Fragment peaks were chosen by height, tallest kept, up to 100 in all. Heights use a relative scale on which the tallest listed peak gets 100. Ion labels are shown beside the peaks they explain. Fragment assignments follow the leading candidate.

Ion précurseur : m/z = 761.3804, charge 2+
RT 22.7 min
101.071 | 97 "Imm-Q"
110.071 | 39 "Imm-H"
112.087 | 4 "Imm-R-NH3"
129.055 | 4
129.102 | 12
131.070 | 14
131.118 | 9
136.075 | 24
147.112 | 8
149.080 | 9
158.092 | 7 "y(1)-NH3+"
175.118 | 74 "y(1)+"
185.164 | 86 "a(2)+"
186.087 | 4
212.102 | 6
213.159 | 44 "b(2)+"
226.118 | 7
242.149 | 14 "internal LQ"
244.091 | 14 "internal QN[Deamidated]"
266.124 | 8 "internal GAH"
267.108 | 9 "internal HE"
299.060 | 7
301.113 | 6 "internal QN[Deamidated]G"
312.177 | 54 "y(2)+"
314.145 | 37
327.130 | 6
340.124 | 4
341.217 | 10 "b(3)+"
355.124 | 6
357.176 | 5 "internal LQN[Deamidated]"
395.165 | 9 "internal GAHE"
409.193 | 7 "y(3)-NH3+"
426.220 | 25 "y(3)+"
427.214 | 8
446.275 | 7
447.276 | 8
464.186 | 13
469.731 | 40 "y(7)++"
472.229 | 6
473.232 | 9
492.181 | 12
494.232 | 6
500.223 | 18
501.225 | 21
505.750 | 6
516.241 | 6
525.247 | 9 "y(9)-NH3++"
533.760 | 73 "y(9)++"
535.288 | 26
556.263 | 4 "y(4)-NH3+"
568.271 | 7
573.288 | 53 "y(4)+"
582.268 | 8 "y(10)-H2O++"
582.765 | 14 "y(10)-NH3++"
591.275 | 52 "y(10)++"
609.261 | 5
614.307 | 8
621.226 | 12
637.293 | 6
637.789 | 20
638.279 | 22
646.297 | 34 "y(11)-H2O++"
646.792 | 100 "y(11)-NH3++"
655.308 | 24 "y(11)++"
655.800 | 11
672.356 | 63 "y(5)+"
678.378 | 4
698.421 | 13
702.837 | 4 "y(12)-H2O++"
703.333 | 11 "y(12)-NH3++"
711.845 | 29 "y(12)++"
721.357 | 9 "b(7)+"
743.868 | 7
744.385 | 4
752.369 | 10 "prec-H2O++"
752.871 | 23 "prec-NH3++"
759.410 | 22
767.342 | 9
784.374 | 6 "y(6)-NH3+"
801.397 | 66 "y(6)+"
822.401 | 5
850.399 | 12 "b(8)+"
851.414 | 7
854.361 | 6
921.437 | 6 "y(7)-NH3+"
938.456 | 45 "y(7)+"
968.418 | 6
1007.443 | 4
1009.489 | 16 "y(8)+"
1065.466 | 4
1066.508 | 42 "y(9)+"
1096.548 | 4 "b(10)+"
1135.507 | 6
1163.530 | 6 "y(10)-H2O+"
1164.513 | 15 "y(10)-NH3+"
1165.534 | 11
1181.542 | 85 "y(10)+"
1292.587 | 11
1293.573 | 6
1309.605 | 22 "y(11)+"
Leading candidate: VLQN[Deamidated]GAHEVFNHR (0.99)
PTMs: deamidation on N4
Chemical formula: C66H100N22O20
Precursor error: -1.4 ppm
Explained intensity: 73%
Cleavages seen: 12 of 12
Protein match: Quinone oxidoreductase (CRYZ, Q08257)
Taxon: Homo sapiens
Observed mass: 1520.746 Da

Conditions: The sample is from Homo sapiens. Sample conditions: run type: fraction series; strain: MHCC97H; material: cells; health: hepatocellular carcinoma; method: Q Exactive, data-dependent LC-MS/MS. The fragmentation method was HCD.